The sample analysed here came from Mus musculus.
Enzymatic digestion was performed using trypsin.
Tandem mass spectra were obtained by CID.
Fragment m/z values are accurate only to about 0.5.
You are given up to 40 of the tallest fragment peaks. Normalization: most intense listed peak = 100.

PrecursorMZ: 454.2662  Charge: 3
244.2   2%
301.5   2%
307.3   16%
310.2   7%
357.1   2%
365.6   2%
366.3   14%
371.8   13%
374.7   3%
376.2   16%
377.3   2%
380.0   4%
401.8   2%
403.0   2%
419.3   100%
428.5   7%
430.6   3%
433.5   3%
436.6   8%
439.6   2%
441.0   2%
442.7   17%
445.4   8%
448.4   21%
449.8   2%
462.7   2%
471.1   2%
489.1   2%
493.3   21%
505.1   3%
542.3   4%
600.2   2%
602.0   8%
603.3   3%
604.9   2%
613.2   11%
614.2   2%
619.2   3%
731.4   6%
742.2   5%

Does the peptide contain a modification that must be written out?
Yes, report a TMT 6/10/11-plex tag on the N-terminus and a TMT 6/10/11-plex tag on K8.

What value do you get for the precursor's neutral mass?
Result 1359.777 Da; calc: (m/z − 1.00728) × 3.

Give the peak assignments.
b(4)^2 = 307.3; b(5)^2 = 371.8; y(4)^2 = 374.7; y(1) = 376.2; y(1) 13C = 377.3; b(6)-H2O^2 = 419.3; y(6)-H2O^2 = 436.6; y(6)^2 = 445.4; parent-H2O^3 = 448.4; b(7)^2 = 493.3; y(2) = 505.1; b(3) = 542.3; b(4) = 613.2; b(4) 13C = 614.2; y(3) = 619.2; b(5) = 742.2

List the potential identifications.
#1 (+229.16)-LQAAENEK(+229.16) (very strong)

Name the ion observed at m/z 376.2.
m/z 376.2 corresponds to y(1), i.e. the last residue (K), charge 1+.

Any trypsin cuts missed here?
Zero missed sites.